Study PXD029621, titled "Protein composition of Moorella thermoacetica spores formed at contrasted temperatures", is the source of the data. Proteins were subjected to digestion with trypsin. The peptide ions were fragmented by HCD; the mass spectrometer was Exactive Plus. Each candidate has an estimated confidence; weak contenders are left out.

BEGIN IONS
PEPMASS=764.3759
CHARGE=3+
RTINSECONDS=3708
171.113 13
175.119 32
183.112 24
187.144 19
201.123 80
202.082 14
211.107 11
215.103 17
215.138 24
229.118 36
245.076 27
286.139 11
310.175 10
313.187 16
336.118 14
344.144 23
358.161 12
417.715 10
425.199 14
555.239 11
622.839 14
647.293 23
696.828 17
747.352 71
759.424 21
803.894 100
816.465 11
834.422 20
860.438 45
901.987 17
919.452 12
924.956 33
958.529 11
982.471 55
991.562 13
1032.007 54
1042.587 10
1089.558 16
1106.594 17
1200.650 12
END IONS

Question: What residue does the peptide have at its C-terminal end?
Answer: Arginine (R)

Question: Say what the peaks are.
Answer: 175.12 y1 +R | 834.42 y7 | 417.72 y7^2 | 647.29 y11^2 | 696.83 y12^2 +V | 747.35 y13^2 +T | 803.89 y14^2 +I | 860.44 y15^2 +I | 924.96 y16^2 +E | 982.47 y17^2 +D | 1032.01 y18^2 +V | 229.12 b2 +EV | 211.11 b2-H2O | 310.18 b3-H2O | 425.20 b4-H2O | 201.12 a2 | 187.14 int(IT-CO) | 215.10 int(VD) | 215.14 int(IT) | 245.08 int(DE) | 344.14 int(VDE) | 358.16 int(DEI)

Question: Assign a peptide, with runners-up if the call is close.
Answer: {"EVVDEIITVTNEDAMETARR": "secure"}

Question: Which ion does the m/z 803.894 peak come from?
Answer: At m/z 803.894 the ion is y14^2, which denotes the last 14 residues (ITVTNEDAMETARR), charge 2+.

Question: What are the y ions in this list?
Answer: y1, y7, y11, y12, y13, y14, y15, y16, y17 and y18.